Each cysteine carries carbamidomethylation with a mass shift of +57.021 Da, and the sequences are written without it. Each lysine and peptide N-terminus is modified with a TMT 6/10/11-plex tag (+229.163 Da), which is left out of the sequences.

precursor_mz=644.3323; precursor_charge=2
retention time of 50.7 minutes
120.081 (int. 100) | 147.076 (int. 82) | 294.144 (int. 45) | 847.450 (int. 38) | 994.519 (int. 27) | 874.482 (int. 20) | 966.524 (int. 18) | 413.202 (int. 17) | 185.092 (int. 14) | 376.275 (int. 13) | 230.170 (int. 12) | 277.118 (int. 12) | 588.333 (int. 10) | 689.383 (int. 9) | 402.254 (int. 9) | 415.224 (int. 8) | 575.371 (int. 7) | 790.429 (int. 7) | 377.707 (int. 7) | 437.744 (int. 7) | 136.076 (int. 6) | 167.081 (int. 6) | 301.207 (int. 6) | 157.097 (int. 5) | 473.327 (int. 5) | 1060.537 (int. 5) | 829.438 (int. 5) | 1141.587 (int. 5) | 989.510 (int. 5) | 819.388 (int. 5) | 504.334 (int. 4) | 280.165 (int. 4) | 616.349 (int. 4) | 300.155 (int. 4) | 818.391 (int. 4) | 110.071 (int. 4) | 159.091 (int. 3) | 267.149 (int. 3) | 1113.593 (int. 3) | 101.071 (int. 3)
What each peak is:
120.08	imm(F)
147.08	y1
294.14	y2
847.45	b6
994.52	b7
966.52	a7
230.17	whole tag
277.12	y2-17
588.33	b3
689.38	b4
402.25	b2
790.43	b5
301.21	b1
829.44	b6-18
1141.59	b8
159.09	imm(W)
1113.59	a8
101.07	imm(Q)
Best candidate: ATWTTGFFQ, 99%
Formula: C59[13C]4H87N12[15N]O16 | Calculated monoisotopic mass: 1286.6498 Da | Error: +0.2 ppm | Intensity explained: 71% | Backbone bonds with an ion: 8 of 8 | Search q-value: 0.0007 | Protein: Glycine betaine/L-proline ABC transporter substrate-binding protein ProX (proX, A0A6P1ZF96) | Taxon: Oceanidesulfovibrio marinus | Neutral mass: 1286.650 Da

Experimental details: Sample source (organism): Oceanidesulfovibrio marinus. Sample conditions: run type: fraction series; strain: CS1; material: cells. Proteins were proteolysed with trypsin. Instrument: Q Exactive Plus (fragmentation by HCD).